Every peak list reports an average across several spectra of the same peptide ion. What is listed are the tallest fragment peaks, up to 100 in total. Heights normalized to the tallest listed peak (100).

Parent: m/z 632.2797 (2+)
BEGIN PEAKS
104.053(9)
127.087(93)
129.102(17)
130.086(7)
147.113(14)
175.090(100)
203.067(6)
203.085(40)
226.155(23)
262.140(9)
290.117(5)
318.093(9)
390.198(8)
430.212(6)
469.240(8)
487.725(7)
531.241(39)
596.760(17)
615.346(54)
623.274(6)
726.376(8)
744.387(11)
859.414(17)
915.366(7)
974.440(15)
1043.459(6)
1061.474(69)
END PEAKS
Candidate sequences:
  AMSDDEPKQDK (99%)
Modified residues: none
Formula: C50H82N14O22S
Theoretical neutral mass: 1262.5449 Da
Matched intensity: 84%
Protein: Sec-independent protein translocase protein TatA (tatA, P69428)
Location: 42-52
Fragment assignments: 104.053: Imm-M | 129.102: y1-H2O+ | 130.086: y1-NH3+ | 147.113: y1+ | 175.090: a2+ | 203.067: int SD | 203.085: b2+ | 226.155: int PK | 262.140: y2+ | 290.117: b3+ | 318.093: int SDD | 390.198: y3+ | 430.212: y7++ | 469.240: int PKQD | 487.725: y8++ | 531.241: y9++ | 596.760: y10++ | 615.346: y5+ | 623.274: parent-H2O++ | 726.376: y6-H2O+ | 744.387: y6+ | 859.414: y7+ | 974.440: y8+ | 1043.459: y9-H2O+ | 1061.474: y9+

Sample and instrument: The sample under study is from Escherichia coli. Peptides were fragmented with HCD.